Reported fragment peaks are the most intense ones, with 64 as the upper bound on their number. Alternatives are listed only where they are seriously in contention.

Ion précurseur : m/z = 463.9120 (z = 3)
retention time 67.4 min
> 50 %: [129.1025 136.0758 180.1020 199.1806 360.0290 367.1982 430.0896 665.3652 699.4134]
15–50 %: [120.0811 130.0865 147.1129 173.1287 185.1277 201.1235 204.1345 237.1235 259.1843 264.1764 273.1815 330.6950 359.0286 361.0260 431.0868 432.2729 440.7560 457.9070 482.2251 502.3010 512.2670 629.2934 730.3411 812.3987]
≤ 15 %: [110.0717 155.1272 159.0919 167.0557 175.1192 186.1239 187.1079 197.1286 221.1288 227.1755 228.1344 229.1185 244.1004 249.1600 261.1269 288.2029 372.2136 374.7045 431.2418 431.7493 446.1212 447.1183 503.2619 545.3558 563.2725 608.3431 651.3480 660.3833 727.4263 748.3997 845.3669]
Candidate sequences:
1) RFKLDTFDYGK (0.99)
Monoisotopic mass: 1388.7089 Da; Precursor error: +3.8 ppm; Matched intensity: 41%; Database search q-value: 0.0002; Protein match: ATPase family AAA domain-containing protein 3A homolog (bor, Q9VEX6); Taxon: Drosophila melanogaster; Observed mass: 1388.714 Da; Stretches of unproven order: R1-K3
Labelled peaks:
147.1129  y1
204.1345  y2
367.1982  y3
482.2251  y4
629.2934  y5
730.3411  y6
845.3669  y7
432.2729  b3
545.3558  b4
273.1815  b4^2
660.3833  b5
330.6950  b5^2
512.2670  b8^2
129.1025  y1-H2O
130.0865  y1-NH3
186.1239  y2-H2O
187.1079  y2-NH3
264.1764  b4-H2O^2
372.2136  b6-H2O^2
503.2619  b8-H2O^2
457.9070  precursor-H2O^3
120.0811  imm(F)
136.0758  imm(Y)

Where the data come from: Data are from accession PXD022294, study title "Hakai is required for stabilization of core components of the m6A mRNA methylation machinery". The analysed material came from Drosophila melanogaster. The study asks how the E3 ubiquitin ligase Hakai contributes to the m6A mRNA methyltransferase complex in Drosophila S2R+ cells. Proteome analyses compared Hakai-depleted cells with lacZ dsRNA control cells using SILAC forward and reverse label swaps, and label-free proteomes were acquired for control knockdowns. Experimental condition: strain: S2R+; material: cells; silac mix: Hakai knockdown (heavy) vs lacZ control knockdown (light), forward. Proteins were subjected to digestion with trypsin. MS/MS on Q Exactive Plus, fragmentation by HCD.